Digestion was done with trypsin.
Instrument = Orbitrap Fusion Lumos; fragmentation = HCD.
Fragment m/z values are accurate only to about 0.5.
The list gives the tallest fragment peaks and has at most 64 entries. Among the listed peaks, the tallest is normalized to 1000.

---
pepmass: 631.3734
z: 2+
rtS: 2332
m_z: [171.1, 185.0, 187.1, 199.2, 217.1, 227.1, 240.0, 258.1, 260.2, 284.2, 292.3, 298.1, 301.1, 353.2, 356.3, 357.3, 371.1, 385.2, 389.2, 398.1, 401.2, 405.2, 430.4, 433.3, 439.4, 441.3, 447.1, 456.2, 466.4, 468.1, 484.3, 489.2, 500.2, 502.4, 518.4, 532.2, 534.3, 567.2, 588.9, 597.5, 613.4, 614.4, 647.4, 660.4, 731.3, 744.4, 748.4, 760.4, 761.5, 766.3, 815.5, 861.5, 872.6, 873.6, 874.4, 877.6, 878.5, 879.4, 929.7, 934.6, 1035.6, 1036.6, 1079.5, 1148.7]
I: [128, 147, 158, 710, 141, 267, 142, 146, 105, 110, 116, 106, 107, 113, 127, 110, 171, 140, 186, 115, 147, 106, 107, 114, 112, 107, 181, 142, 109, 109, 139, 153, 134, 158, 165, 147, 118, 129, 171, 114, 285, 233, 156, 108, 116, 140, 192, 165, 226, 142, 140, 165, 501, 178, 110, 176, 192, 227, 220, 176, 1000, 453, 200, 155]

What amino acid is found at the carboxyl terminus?
Lysine, symbol K.

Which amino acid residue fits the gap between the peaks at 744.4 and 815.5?
A residue mass of 71.0, that of alanine (A), matches the observed gap of 71.1.

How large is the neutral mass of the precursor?
Evaluating 2 × (m/z − 1.00728) gives 1260.732 Da.

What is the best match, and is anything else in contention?
IIYGALELIEK [0.99]

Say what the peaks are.
389.2 y3 +IEK
502.4 y4 +L
744.4 y6 +LE
815.5 y7 +A
872.6 y8 +G
1035.6 y9 +Y
1148.7 y10 +I
227.1 b2 +II
518.4 b5 +YGA
760.4 b7 +LE
484.3 y4-H2O
199.2 a2
613.4 b6-H2O or y5-H2O
1036.6 y9 iso1